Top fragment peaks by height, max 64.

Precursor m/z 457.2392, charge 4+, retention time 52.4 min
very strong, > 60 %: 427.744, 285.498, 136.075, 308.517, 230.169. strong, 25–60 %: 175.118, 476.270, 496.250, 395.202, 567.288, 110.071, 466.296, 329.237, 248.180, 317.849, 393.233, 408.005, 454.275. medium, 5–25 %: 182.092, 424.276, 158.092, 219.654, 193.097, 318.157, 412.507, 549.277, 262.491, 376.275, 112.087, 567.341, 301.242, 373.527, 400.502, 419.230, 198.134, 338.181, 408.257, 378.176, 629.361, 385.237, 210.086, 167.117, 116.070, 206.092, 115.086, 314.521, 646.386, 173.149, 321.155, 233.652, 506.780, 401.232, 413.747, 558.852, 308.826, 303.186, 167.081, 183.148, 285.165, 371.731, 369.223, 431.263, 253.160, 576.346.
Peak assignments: 175.12 = y1; 338.18 = y2; 395.20 = y3; 496.25 = y4; 567.29 = y5; 329.24 = b1; 466.30 = b2; 233.65 = b2++; 629.36 = b3; 393.23 = b4++; 262.49 = b4+++; 318.16 = b5+++; 158.09 = y1-NH3; 321.16 = y2-NH3; 378.18 = y3-NH3; 549.28 = y5-H2O; 427.74 = b5-H3PO4++; 476.27 = b6-H3PO4++; 301.24 = a1; 110.07 = immonium H; 112.09 = immonium R-NH3; 136.08 = immonium Y; 230.17 = whole tag
Candidate: [+229.1629]-VHYRS[+79.9663]PPLATGYR
P(correct): 99%
Bonds covered: 10 of 12
Source protein: Probable RNA-binding protein 23 (RBM23, Q86U06)
Taxon: Homo sapiens
Neutral mass: 1824.928 Da

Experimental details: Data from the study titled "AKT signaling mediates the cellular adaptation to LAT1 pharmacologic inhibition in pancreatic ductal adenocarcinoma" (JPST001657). Taxonomy: Homo sapiens. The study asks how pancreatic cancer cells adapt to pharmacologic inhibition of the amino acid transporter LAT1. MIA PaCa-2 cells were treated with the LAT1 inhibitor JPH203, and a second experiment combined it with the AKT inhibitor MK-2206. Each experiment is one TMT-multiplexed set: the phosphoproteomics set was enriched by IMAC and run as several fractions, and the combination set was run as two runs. Cleavage enzyme: trypsin. The mass spectrometer was Q Exactive.